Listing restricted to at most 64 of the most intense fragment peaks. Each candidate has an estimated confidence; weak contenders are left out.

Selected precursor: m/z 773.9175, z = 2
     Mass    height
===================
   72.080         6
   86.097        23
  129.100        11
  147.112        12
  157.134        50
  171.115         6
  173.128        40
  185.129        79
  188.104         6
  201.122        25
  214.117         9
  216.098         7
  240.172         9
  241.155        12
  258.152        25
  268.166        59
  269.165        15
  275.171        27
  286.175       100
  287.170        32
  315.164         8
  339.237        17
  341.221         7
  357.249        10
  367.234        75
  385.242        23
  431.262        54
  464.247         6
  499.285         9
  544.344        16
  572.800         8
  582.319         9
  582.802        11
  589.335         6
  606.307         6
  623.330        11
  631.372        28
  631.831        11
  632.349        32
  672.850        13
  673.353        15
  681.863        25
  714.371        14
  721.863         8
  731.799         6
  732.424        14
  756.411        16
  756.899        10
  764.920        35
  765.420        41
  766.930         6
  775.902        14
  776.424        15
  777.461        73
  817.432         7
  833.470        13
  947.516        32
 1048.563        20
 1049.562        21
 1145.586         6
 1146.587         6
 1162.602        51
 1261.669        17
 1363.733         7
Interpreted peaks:
mz,ion
286.18,b3
185.13,b2
367.23,b4-H2O
268.17,b3-H2O
431.26,y4
1162.60,y11
157.13,a2
765.42,precursor-NH3²⁺
173.13,internal TV-CO
764.92,precursor-H2O²⁺
947.52,y9
631.37,y6
275.17,y2
201.12,internal TV
681.86,y13²⁺
86.10,immonium L/I
385.24,b4
1049.56,y10 iso1
1048.56,y10
1261.67,y12
544.34,y5
673.35,y13-NH3²⁺
714.37,b7
732.42,y7
672.85,y13-H2O²⁺
833.47,y8
147.11,y1
129.10,y1-H2O
357.25,a4
499.29,b5
582.32,b6-H2O
214.12,internal VN
315.16,internal TVN
572.80,y11-H2O²⁺
216.10,internal NT
1146.59,y11-NH3 iso1
72.08,immonium V
1145.59,y11-NH3
188.10,internal NT-CO
Candidate: ALTVNTNTTSLGVQK, 99%
Formula: C65H115N19O24; Theoretical neutral mass: 1545.8362 Da; Matched intensity: 73%; Bond coverage: 12 of 14; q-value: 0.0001; Measured neutral mass: 1545.820 Da; Order not shown by the fragments: A1-L2, G12-V13

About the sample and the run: Organism: Pseudomonas taiwanensis. Conditions of this sample: strain: VLB120; material: cells. Enzyme used for proteolysis: trypsin. The mass spectrometer used for acquisition was 6550 iFunnel Q-TOF LC/MS.